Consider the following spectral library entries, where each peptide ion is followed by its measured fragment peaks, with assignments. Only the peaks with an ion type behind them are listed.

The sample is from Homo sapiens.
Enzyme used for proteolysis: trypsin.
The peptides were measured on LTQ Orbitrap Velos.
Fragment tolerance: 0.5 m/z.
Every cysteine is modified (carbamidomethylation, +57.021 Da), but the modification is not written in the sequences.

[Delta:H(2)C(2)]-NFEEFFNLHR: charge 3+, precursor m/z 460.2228
175.09 15 y1
260.07 150 a2
288.09 93 b2
312.14 45 y2
343.65 55 y5²⁺
389.11 46 a3
417.29 248 y6²⁺ or b3
472.82 145 y7-H2O²⁺
481.85 404 y7²⁺
537.34 368 y8-H2O²⁺
539.26 84 y4
546.38 999 y8²⁺
619.93 143 y9²⁺
676.28 20 b5-NH3
693.24 28 b5
Match probability: 90%

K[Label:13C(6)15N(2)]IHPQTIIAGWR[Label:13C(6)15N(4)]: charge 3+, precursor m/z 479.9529
185.11 47 y1
250.13 40 b2
306.69 178 b5²⁺ or y5²⁺
348.17 100 b6-H2O²⁺
357.29 82 b6²⁺
369.19 144 b3-H2O
387.22 415 b3
404.77 419 b7-H2O²⁺ or y7-H2O²⁺
413.78 866 y7²⁺ or b7²⁺
428.20 493 y3
461.29 223 b8-H2O²⁺
470.37 739 b8²⁺
499.25 682 y4
505.89 415 b9²⁺
526.40 999 y9²⁺
594.85 74 y10²⁺
612.35 983 y5 or b5
651.51 64 y11²⁺
695.37 54 b6-H2O
713.33 141 b6
714.37 54 b6 13C
725.41 88 y6
726.45 32 y6 13C
826.45 218 y7 or b7
939.61 20 b8
Match probability: 99%

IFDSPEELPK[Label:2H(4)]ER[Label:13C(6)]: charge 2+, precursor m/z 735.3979
233.13 81 a2
261.20 73 b2
310.19 20 y2
376.17 73 b3
377.18 16 b3 13C
442.32 30 y3
445.19 25 b4-H2O
463.23 107 b4
504.34 411 y8²⁺
539.36 683 y4
540.34 112 y4 13C
547.84 999 y9²⁺
605.39 528 y10²⁺
652.43 276 y5
653.39 85 y5 13C
679.01 385 y11²⁺
726.22 412 p-H2O²⁺
781.47 162 y6
782.47 49 y6 13C
800.43 61 b7-H2O
818.36 96 b7
819.37 35 b7 13C
910.49 108 y7
911.51 42 y7 13C
913.43 62 b8-H2O
914.46 38 b8-H2O 13C
931.44 136 b8
932.45 77 b8 13C
1007.56 867 y8
1008.56 333 y8 13C
1094.59 174 y9
1095.58 59 y9 13C
1191.64 29 y10-H2O
1209.61 308 y10
1210.62 148 y10 13C
1271.67 13 b11-H2O
1289.61 49 b11
1290.65 32 b11 13C
Match probability: 99%

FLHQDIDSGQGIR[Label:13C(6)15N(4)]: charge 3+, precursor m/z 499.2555
185.03 94 y1
233.13 70 a2
242.12 70 y4²⁺
314.17 232 y6²⁺
321.27 130 b5²⁺
355.18 781 y3
362.66 155 y7-H2O²⁺
371.49 178 y7²⁺
377.70 522 b6²⁺
435.31 999 b7²⁺
483.32 476 y4
540.31 425 y5
562.38 592 b10-H2O²⁺
571.38 440 b10²⁺
627.31 514 y6
724.30 212 y7-H2O
742.32 468 y7
754.32 343 b6
869.36 222 b7
870.34 97 b7 13C
956.43 31 b8
957.41 15 b8 13C
995.44 34 b9-H2O
Match probability: 99%

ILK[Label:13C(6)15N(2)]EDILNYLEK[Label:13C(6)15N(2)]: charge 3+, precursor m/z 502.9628
155.14 13 y1
199.10 94 y3²⁺ or a2
227.11 115 b2
284.22 34 y2
360.61 150 b6²⁺
394.29 412 y6²⁺
397.20 117 y3
417.09 254 b7²⁺
474.25 194 b8²⁺ or b4-H2O
560.32 258 y4
607.41 154 b5
631.94 205 y10-H2O²⁺
640.89 788 y10²⁺
674.37 999 y5
697.45 393 y11²⁺
720.43 568 b6
770.40 54 y6-NH3
787.42 265 y6
788.45 50 y6 13C
833.55 87 b7
834.59 33 b7 13C
1110.60 22 b9
1144.66 17 y9
Match probability: 99%

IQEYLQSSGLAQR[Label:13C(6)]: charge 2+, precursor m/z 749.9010
225.12 26 b2-NH3
242.08 116 b2
309.15 98 y2
371.13 203 b3
380.19 357 y3
493.28 151 y4
506.24 58 a4
517.18 101 b4-NH3
534.12 259 b4
535.14 61 b4 13C
550.32 442 y5
551.28 56 y5 13C
619.33 111 a5 or y6-H2O
629.35 127 b5-H2O or y11²⁺
637.34 436 y6
647.22 347 b5
693.46 199 y12²⁺
724.37 999 y7
740.63 504 p-H2O²⁺
775.36 258 b6
834.43 87 y8-H2O
835.41 109 y8-NH3
844.38 53 b7-H2O
852.41 934 y8
853.38 174 y8 13C
862.37 129 b7
863.41 53 b7 13C
931.38 95 b8-H2O
949.41 145 b8
965.47 539 y9
966.46 143 y9 13C
988.41 44 b9-H2O
1006.47 61 b9
1110.59 24 y10-H2O
1111.53 33 y10-NH3
1119.45 259 b10
1120.45 101 b10 13C
1128.50 433 y10
1129.53 126 y10 13C
1172.53 42 b11-H2O
1190.50 118 b11
1191.51 60 b11 13C
1239.51 48 y11-H2O
1240.52 72 y11-NH3
1241.56 26 y11-NH3 13C
1257.56 789 y11
1258.55 246 y11 13C
1300.61 19 b12-H2O
1318.51 116 b12
1319.50 73 b12 13C
Match probability: 99%